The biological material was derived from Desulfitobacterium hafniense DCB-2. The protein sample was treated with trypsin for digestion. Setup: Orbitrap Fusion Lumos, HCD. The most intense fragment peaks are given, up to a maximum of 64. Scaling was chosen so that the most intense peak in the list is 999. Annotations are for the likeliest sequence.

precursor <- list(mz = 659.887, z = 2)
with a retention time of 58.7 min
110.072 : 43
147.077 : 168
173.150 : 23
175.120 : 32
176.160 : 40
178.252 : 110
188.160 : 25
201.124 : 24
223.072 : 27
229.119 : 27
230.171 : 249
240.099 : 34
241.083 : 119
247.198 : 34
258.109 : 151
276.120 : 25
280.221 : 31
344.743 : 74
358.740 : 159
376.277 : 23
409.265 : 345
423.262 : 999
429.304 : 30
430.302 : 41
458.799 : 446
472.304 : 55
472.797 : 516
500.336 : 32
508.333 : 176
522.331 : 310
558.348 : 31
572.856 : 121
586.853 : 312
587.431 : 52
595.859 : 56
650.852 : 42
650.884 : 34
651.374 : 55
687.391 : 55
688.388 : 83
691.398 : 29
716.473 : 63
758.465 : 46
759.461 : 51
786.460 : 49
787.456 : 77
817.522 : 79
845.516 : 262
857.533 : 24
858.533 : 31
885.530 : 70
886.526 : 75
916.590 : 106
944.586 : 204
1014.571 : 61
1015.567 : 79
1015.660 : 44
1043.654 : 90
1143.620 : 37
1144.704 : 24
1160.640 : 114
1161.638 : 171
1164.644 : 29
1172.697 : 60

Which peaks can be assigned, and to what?
147.077: y1 +Q
276.120: y2 +E
587.431: b1 +[TMT6plex]-K[TMT6plex]
716.473: b2 +E
845.516: b3 +E
944.586: b4 +V
472.797: b4^2
1043.654: b5 +V
522.331: b5^2
1172.697: b6 +E
586.853: b6^2
258.109: y2-18
817.522: a3
916.590: a4
1015.660: a5
1144.704: a6
650.884: parent-18^2
651.374: parent-17^2
230.171: tag ion

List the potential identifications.
[TMT6plex]-K[TMT6plex]EEVVEQ [very strong]

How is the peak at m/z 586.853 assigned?
m/z 586.853 = b6^2; the first 6 residues (KEEVVE), charge 2+.

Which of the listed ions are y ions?
y1 and y2.

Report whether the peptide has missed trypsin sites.
The chain stayed uncut after K1, which makes 1.

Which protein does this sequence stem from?
Preprotein translocase, YajC subunit (Dhaf_3621, B8FQV1), residues 107 to 113.